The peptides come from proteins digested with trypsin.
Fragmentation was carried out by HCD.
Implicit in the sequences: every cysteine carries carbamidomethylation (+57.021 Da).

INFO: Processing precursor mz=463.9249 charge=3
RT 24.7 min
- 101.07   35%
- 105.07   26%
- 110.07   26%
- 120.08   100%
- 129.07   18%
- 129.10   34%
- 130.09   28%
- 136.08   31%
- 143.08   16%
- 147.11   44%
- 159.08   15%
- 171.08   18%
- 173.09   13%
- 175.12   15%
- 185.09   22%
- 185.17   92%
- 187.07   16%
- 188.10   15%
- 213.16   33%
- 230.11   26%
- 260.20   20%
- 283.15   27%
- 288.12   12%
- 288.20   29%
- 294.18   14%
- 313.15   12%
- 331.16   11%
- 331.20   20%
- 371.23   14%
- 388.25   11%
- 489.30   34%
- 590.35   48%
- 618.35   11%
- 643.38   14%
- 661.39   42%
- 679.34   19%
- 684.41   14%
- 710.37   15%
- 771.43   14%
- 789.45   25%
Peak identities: [(147.11, "y1"), (260.20, "y2"), (388.25, "y3"), (489.30, "y4"), (590.35, "y5"), (661.39, "y6"), (331.20, "y6 2+"), (789.45, "y8"), (213.16, "b2"), (129.10, "y1-H2O"), (130.09, "y1-NH3"), (371.23, "y3-NH3"), (643.38, "y6-H2O"), (771.43, "y8-H2O"), (185.17, "a2"), (129.07, "internal GA"), (143.08, "internal AA"), (159.08, "internal TG"), (173.09, "internal AT"), (187.07, "internal AD"), (230.11, "internal TQ"), (288.12, "internal ADT"), (313.15, "internal TTQ-H2O"), (331.16, "internal TTQ"), (101.07, "imm Q")]
Likeliest peptide: VIADTTGAATTQLK
Chance of being right: 99%
Monoisotopic mass: 1388.7511 Da; Cleavages seen: 8 of 13; Order taken from the database: V1-I2, A3-T6, G7-A8